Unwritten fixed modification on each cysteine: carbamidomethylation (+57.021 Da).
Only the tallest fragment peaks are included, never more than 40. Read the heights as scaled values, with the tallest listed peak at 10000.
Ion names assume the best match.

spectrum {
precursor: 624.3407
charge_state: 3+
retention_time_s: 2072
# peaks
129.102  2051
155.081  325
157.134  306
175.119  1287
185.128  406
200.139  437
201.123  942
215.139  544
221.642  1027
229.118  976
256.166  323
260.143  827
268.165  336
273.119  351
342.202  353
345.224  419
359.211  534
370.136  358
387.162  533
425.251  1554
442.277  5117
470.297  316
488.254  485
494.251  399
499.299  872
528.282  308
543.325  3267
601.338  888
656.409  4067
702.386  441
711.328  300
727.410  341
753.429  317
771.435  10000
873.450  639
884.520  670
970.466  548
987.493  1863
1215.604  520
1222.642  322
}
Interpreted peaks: 175.119: y1 +R; 345.224: y3 +GI; 442.277: y4 +P; 221.642: y4++; 543.325: y5 +T; 656.409: y6 +I; 771.435: y7 +D; 884.520: y8 +I; 260.143: b2 +MK; 359.211: b3 +V; 488.254: b4 +E; 601.338: b5 +I; 702.386: b6 +T; 873.450: b8 +GN; 987.493: b9 +N; 494.251: b9++; 1215.604: b11 +ID; 425.251: y4-NH3; 753.429: y7-H2O; 970.466: b9-NH3; 155.081: int PG; 201.123: int VE-CO; 215.139: int IT; 229.118: int VE; 268.165: int PGI; 273.119: int TGN; 342.202: int VEI; 387.162: int TGNN; 470.297: int KVEI
ID: MKVEITGNNIDITPGIR [98%]
PTMs: none; Elemental formula: C80H139N23O26S; Error: +1.1 ppm; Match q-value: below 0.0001; Organism: Aliivibrio salmonicida; Precursor neutral mass: 1870.000 Da; Order taken from the database: M1-K2, G7-N8, G15-I16

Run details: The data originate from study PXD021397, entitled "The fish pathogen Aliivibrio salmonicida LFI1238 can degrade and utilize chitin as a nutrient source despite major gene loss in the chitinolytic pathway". Sampled organism(s): Aliivibrio salmonicida LFI1238. enzyme=trypsin. Instrument: Q Exactive (fragmentation by HCD).